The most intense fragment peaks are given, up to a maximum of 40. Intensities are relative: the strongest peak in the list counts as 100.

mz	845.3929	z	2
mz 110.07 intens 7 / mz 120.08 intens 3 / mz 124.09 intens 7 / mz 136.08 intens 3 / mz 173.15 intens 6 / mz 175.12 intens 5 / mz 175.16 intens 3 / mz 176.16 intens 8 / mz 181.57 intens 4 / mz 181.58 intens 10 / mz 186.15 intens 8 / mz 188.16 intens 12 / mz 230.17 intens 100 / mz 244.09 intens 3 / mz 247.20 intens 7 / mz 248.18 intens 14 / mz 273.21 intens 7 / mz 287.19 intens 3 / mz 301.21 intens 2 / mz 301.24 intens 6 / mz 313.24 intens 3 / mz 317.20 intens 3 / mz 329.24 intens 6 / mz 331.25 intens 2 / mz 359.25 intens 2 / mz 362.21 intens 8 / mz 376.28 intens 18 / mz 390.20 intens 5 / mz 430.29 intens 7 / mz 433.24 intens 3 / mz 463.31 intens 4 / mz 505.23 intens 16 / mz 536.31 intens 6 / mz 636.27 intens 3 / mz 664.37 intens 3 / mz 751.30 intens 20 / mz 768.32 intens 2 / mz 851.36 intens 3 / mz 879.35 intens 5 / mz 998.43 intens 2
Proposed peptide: [TMT6plex]-C[Carbamidomethyl]DMDQFQC[Carbamidomethyl]K[TMT6plex] - secure
Theoretical neutral mass: 1688.7726 Da
Bond coverage: 8 of 8
Source protein: Prolow-density lipoprotein receptor-related protein 1 (Lrp1, Q91ZX7)
Measured neutral mass: 1688.771 Da
Assigned peaks: 120.08 F immonium, 230.17 whole tag, 359.25 y1-NH3, 362.21 a1, 376.28 y1, 390.20 b1, 505.23 b2, 536.31 y2, 636.27 b3, 664.37 y3, 751.30 b4, 851.36 a5, 879.35 b5

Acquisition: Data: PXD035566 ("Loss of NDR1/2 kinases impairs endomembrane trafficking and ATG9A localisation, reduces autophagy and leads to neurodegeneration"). The sample originates from Mus musculus. Recorded for this sample: strain: C57BL/6J background; material: hippocampus; time: postnatal day 20; extract: total proteome (phospho-enrichment flow-through), high-pH reversed-phase fraction; tmt mix: 5 control and 5 Ndr1/2 double knockout hippocampi; fraction: high-pH fraction 4. Digestion protease: trypsin. Instrument: Orbitrap Eclipse, HCD.